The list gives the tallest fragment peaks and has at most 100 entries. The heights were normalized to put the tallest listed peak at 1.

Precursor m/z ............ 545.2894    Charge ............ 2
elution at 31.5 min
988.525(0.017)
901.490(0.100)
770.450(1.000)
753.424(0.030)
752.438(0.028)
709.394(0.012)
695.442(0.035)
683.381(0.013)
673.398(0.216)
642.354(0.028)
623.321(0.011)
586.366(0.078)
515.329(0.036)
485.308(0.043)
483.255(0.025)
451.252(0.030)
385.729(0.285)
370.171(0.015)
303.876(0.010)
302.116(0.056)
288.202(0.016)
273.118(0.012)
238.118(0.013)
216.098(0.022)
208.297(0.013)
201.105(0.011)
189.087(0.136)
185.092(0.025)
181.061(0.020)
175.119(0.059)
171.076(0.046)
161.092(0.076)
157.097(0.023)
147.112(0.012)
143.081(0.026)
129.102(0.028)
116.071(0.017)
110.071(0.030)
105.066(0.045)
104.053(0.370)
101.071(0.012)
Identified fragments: imm(M) at 104.053; int. PS-CO at 157.097; a_2 at 161.092; b_2-H2O at 171.076; y_1 at 175.119; int. PS at 185.092; b_2 at 189.087; int. SAN at 273.118; y_2 at 288.202; b_3-H2O at 302.116; int. PSAN at 370.171; y_7++ at 385.729; y_8++ at 451.252; int. PSANI at 483.255; y_4 at 515.329; y_5 at 586.366; y_6 at 673.398; y_7-H2O at 752.438; y_7-NH3 at 753.424; y_7 at 770.450; y_8 at 901.490; y_9 at 988.525
Hits:
* TSMPSANIIR, probability 0.99
PTMs: none
Elemental formula: C45H80N14O15S
Cleavages seen: 8 of 9
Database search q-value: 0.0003
Protein match: Bone morphogenetic protein 10 (BMP10, O95393)
Location: 97-106
Protein's organism: Homo sapiens
Order taken from the database: N7-I8

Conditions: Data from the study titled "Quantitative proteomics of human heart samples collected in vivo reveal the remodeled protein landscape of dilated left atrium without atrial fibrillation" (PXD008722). The origin of the sample is Homo sapiens. Conditions of this sample: material: right atrium biopsy; clinical group: mitral valve regurgitation; fraction: 1. Enzyme used for proteolysis: trypsin. Fragmentation by HCD; spectra measured on Q Exactive.